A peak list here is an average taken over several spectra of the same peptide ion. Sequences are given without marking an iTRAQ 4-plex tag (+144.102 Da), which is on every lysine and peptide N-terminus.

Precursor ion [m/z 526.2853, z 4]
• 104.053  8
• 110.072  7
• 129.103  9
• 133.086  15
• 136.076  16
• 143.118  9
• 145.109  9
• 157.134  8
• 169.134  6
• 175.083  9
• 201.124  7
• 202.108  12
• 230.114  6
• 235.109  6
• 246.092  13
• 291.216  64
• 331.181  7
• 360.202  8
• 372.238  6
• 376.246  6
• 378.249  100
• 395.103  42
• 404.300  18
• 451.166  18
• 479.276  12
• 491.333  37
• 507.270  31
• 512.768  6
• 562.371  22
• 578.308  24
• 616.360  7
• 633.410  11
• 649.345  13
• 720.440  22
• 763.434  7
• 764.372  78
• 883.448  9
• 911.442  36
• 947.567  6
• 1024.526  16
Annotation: [(291.216, "y1 +K"), (378.249, "y2 +S"), (491.333, "y3 +I"), (562.371, "y4 +A"), (633.410, "y5 +A"), (720.440, "y6 +S"), (947.567, "y9 +GGI"), (360.202, "b2 +TN"), (507.270, "b3 +F"), (578.308, "b4 +A"), (649.345, "b5 +A"), (764.372, "b6 +D"), (911.442, "b7 +F"), (1024.526, "b8 +L"), (479.276, "a3"), (883.448, "a7"), (201.124, "int IS"), (230.114, "int SAA"), (246.092, "int MGG"), (104.053, "immonium M"), (145.109, "whole tag")]
Peptide: TNFAADFLMGGISAAISK, 99%
PTMs: only the fixed ones
Molecular formula: C89[13C]6H152N22[15N]2O27S
Calculated monoisotopic mass: 2101.1121 Da
Share of listed intensity explained: 71%
Backbone bonds with an ion: 14 of 17

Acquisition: Source species: Plasmodium falciparum. Ions fragmented via HCD.